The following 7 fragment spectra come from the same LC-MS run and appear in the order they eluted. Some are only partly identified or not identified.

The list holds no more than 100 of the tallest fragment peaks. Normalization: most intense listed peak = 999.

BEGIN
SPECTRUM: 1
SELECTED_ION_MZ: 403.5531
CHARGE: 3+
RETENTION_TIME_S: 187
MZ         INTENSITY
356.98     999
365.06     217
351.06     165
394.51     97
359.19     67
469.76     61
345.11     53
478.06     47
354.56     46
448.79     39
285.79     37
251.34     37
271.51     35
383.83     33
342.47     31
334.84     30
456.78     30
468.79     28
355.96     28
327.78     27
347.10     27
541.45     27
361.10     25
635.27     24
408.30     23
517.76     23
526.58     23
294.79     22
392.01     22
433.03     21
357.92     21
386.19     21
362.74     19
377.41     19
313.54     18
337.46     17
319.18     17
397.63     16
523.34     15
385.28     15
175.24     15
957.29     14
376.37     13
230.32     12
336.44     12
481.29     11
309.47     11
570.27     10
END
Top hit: (tmt)-DRS(ph)PLRR - about even, 60%; else other - about even, 40%
Fragment matches:
y4+: 541.45
y4++: 271.51
y6++ +RS(ph): 433.03
b1+ +(tmt)-D: 345.11
b2++ +R: 251.34
b6++: 517.76
b3-H3PO4++: 285.79
b6-H3PO4++: 468.79

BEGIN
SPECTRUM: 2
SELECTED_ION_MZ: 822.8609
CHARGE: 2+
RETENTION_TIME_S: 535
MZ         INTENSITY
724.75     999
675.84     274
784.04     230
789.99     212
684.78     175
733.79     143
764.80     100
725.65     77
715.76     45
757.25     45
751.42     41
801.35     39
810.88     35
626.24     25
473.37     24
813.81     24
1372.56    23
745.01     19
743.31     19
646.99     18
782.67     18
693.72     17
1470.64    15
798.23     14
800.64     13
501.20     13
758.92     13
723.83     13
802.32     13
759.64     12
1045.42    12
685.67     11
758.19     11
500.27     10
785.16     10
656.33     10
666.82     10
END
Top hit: (tmt)-SDS(ph)DSSTLS(ph)K(tmt) - less likely, 30%; else (tmt)-S(ph)DSDSSTLS(ph)K(tmt) - less likely, 25%; else other - about even, 45%
Fragment matches under the best match:
y4+: 757.25
b5+: 801.35
b3-H3PO4+: 501.20
prec-H2O++: 813.81
y4+ isotope: 758.19
b5+ isotope: 802.32

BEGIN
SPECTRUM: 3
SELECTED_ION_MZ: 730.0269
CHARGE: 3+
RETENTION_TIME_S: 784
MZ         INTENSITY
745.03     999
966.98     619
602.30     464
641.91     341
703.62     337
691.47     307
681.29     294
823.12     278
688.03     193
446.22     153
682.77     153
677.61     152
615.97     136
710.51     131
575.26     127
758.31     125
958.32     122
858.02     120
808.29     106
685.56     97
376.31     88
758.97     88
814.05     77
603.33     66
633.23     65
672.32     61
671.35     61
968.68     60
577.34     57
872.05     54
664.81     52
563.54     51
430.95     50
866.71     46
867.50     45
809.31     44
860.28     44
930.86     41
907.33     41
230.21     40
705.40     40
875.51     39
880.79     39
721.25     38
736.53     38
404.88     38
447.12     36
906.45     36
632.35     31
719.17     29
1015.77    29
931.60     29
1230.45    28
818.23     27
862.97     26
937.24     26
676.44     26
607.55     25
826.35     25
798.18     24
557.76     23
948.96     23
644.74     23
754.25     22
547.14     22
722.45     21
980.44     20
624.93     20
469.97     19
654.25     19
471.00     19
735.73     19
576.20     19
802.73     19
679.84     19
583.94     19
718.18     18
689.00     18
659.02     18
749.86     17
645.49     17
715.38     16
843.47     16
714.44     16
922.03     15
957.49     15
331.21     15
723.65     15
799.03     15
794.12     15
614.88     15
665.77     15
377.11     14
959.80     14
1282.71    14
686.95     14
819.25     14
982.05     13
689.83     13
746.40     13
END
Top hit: (tmt)-TDEERPPVEHS(ph)PEK(tmt) - highly likely, 90%
Calculated monoisotopic mass: 2187.0615 Da
Error: -1.2 ppm
Organism: Homo sapiens
Order not shown by the fragments: T1-D2, E4-R5, P6-V8, P12-E13
Fragment matches:
y1+ +K(tmt): 376.31
y3+ +PE: 602.30
y5+ +HS(ph): 906.45
y9++: 664.81
y12++ +EER: 872.05
b2+ +(tmt)-TD: 446.22
b3+ +E: 575.26
b5+ +ER: 860.28
b8++ +PPV: 577.34
b9++ +E: 641.91
b10++ +H: 710.51
y4-H3PO4+: 671.35
y5-H3PO4+: 808.29
y5-H3PO4++: 404.88
y9-H3PO4++: 615.97
y11-H3PO4++: 758.31
y12-H3PO4++: 823.12
b11-H3PO4++: 745.03
b13-H3PO4++: 858.02
y1+ isotope: 377.11
b2+ isotope: 447.12
b3+ isotope: 576.20
y3+ isotope: 603.33
y5-H3PO4+ isotope: 809.31

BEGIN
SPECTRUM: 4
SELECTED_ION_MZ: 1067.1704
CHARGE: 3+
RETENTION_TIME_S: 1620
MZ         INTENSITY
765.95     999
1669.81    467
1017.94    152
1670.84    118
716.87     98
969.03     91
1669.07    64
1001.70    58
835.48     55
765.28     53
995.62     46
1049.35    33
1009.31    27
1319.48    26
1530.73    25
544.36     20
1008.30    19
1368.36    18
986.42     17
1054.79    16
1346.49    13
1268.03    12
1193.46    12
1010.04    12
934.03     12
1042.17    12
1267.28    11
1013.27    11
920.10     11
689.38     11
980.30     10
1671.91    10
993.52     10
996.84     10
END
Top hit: none found

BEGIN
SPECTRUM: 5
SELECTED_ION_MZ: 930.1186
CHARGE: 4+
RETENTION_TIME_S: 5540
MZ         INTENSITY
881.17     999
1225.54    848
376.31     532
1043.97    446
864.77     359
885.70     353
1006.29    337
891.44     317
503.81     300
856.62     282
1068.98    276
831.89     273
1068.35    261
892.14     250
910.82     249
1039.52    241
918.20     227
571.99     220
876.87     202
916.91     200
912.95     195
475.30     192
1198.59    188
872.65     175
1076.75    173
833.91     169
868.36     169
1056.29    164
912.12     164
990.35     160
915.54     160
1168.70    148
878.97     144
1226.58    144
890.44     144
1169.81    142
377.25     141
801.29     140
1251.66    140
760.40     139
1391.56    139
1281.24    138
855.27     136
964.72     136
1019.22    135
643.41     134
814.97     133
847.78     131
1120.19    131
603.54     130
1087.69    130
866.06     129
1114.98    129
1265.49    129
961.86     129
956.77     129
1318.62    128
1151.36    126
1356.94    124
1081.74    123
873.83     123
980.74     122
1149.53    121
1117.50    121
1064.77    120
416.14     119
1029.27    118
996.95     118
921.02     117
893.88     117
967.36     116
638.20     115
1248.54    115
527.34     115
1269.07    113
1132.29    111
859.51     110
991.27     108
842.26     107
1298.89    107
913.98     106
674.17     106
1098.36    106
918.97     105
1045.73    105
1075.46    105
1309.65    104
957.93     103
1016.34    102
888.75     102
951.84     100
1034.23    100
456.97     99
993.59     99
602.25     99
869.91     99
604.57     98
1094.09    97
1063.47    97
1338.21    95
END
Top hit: no reliable match

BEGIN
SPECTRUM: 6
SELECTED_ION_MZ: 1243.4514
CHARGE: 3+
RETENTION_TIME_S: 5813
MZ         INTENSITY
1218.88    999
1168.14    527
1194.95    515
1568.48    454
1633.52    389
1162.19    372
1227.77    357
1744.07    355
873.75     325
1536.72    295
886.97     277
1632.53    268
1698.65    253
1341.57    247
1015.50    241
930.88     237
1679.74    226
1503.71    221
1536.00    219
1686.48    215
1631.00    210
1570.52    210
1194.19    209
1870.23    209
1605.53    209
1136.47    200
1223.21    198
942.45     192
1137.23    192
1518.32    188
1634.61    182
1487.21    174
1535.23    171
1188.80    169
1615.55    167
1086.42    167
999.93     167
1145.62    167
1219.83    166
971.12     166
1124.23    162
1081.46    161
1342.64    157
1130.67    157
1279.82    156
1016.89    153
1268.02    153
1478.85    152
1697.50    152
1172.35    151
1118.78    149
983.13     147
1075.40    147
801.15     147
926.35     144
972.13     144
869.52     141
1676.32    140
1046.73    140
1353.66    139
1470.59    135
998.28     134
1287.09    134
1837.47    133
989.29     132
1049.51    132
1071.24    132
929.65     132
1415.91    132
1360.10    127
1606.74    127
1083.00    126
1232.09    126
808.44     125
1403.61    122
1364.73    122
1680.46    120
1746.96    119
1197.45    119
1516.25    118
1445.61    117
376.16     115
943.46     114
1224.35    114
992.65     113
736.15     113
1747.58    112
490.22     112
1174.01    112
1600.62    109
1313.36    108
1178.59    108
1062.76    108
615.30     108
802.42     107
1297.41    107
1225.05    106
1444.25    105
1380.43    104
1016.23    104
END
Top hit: unassigned

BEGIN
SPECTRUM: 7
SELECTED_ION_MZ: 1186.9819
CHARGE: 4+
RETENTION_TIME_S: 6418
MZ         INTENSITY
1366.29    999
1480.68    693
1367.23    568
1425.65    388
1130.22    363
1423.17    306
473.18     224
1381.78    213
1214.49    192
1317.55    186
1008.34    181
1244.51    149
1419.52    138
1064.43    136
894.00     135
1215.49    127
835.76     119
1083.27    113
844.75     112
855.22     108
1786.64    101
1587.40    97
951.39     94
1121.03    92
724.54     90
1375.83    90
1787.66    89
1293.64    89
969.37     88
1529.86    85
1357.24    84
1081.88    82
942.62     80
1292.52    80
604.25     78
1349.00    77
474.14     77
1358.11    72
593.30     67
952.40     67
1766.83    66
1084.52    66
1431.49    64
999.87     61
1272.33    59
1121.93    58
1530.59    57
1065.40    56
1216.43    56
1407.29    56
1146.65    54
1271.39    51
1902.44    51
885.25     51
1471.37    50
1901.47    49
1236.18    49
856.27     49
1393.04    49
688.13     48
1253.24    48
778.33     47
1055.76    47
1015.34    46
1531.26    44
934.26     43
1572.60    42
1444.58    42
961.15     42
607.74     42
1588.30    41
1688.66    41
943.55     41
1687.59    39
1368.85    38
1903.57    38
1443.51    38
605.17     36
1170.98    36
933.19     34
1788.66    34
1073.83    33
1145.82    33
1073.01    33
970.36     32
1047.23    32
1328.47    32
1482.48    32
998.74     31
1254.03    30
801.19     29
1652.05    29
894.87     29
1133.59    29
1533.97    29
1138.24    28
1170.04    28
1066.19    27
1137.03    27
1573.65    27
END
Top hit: (tmt)-FSEMMNNMGGDEDVDLPEVDGADDDS(ph)QDSDDEK(tmt)MPDLE - about even, 55%; else (tmt)-FSEMMNNMGGDEDVDLPEVDGADDDSQDS(ph)DDEK(tmt)MPDLE - about even, 45%
Organism: Homo sapiens
Fragment matches under the best match:
y4+: 473.18
y5+ +M: 604.25
y16++: 1081.88
y21++: 1317.55
y22++ +P: 1366.29
y25++ +VDL: 1529.86
y26++ +D: 1587.40
b3+ +(tmt)-FSE: 593.30
b4+ +M: 724.54
b5+ +M: 855.22
b6+ +N: 969.37
b7+ +N: 1083.27
b8+ +M: 1214.49
b9+ +G: 1271.39
b10+ +G: 1328.47
b11+ +D: 1443.51
b12+ +E: 1572.60
b13+ +D: 1687.59
b14+ +V: 1786.64
b14++: 894.00
b18++: 1121.03
y22-H2O++: 1357.24
b11-H2O+: 1425.65
b6-H2O+ or b15++: 951.39
y4+ isotope: 474.14
y5+ isotope: 605.17
b5+ isotope: 856.27
b6+ isotope: 970.36
b8+ isotope: 1215.49
b11+ isotope: 1444.58
b12+ isotope: 1573.65
b14+ isotope: 1787.66

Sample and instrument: The sample derives from Homo sapiens. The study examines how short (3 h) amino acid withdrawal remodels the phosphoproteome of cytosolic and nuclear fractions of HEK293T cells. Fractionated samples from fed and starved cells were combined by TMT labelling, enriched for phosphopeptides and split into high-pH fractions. The sample: strain: HEK293T; material: cells; extract: phosphopeptide enrichment (Fe-NTA); fraction: 2. The proteins had been digested by trypsin. The instrument in this experiment was Orbitrap Fusion Lumos; ions were fragmented by CID. Fragment masses are of low resolution, good to about 0.5 m/z.